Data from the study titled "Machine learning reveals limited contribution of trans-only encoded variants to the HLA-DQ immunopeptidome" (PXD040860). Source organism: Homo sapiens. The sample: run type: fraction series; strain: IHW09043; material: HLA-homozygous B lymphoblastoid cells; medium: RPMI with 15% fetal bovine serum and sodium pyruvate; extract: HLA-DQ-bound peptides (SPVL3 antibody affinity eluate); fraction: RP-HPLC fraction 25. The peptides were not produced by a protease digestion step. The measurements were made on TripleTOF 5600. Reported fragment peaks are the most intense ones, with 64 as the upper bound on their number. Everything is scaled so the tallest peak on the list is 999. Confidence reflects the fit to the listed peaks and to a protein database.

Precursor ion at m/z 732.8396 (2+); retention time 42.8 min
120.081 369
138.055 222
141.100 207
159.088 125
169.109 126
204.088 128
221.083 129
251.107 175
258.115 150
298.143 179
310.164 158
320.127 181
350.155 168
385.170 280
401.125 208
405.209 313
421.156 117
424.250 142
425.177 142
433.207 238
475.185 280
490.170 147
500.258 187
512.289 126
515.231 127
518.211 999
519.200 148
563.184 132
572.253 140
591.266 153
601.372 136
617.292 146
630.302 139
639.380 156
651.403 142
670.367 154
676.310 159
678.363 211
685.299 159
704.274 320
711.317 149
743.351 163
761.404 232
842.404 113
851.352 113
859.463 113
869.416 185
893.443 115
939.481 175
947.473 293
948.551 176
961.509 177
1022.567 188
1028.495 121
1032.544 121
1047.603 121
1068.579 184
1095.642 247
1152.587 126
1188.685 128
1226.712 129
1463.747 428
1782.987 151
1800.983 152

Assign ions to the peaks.
120.081 → imm F
221.083 → y2+
298.143 → internal PAE
320.127 → b3+
385.170 → internal PAES
405.209 → a4+
421.156 → y4+
433.207 → b4+
518.211 → y5+
591.266 → b6+
630.302 → b7-H2O+
704.274 → y6+
743.351 → b8-H2O+
761.404 → b8+
947.473 → b9+

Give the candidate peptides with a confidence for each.
GDFLASGLWPAESD [99%]

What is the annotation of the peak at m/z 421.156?
m/z 421.156 is y4+: the last 4 residues (AESD), charge 1+.